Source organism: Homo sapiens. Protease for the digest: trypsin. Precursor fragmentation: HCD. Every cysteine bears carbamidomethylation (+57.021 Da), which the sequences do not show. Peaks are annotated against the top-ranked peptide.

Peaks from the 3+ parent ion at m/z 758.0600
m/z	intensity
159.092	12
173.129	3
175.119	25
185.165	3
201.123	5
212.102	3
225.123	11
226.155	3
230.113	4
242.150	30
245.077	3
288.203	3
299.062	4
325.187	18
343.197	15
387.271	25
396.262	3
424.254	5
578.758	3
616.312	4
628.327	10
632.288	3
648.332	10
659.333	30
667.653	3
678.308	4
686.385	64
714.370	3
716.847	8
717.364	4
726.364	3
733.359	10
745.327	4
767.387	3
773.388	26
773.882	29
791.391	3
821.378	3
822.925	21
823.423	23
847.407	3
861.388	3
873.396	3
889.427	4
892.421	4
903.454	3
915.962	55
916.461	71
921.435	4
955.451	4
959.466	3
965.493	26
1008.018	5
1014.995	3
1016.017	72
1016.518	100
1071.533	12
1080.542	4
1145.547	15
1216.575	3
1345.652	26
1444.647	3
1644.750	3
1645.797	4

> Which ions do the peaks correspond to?
175.12 is y1, 387.27 is y3, 686.39 is y6, 659.33 is y11 2+, 716.85 is y12 2+, 773.39 is y13 2+, 822.93 is y14 2+, 915.96 is y15 2+, 965.49 is y16 2+, 1016.02 is y17 2+, 242.15 is b2, 343.20 is b3, 1071.53 is y18-NH3 2+, 225.12 is b2-NH3, 325.19 is b3-H2O, 424.25 is b4-H2O, 173.13 is int(TV-CO), 201.12 is int(TV), 212.10 is int(QT-H2O), 230.11 is int(QT), 159.09 is imm(W), 773.88 is y13 2+ iso1, 823.42 is y14 2+ iso1, 916.46 is y15 2+ iso1, 1016.52 is y17 2+ iso1

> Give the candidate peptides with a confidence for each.
IQTVWVLDSWSRDPSDLVR
Est. probability: 0.99